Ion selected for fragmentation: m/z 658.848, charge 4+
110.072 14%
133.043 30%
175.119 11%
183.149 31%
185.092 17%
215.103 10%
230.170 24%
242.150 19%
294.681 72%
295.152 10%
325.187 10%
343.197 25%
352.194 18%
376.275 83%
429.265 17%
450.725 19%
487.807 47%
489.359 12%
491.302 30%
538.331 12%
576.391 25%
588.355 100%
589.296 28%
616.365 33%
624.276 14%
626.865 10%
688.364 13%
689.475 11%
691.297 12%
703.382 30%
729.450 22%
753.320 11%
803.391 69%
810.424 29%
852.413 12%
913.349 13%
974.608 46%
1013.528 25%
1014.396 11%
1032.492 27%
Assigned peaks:
mz,ion
376.28,y1+
491.30,y2+
588.36,y3+
294.68,y3++
703.38,y4+
352.19,y4++
810.42,y12++
429.27,b2+
589.30,b3+
688.36,b4+
803.39,b5+
1013.53,b7+
852.41,b13++
215.10,internal VD
691.30,internal PPHQAC[+57.0215]
110.07,imm(H)
133.04,imm(C(cam))
230.17,intact tag
Match: [+229.1629]-AQC[+57.0215]VDPIPPHQAC[+57.0215]LIDPDK[+229.1629]
Est. probability: 0.99
Elemental formula: C109[13C]8H188N28[15N]2O34S2 | Calculated monoisotopic mass: 2631.3555 Da | Matched intensity: 58% | Bonds covered: 10 of 18 | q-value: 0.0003 | Source protein: ParB/Sulfiredoxin domain-containing protein (E8L03_15305, A0ABX6NI30) | Residues: 3-21 | Measured neutral mass: 2631.363 Da | Termini: one end was not made by the enzyme

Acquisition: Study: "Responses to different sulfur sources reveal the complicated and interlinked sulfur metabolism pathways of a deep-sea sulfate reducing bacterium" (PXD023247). Sample source (organism): Oceanidesulfovibrio marinus. Conditions of this sample: run type: fraction series; strain: CS1; material: cells. Proteins were cut into peptides with trypsin. The instrument was Q Exactive Plus, and the fragmentation method was HCD.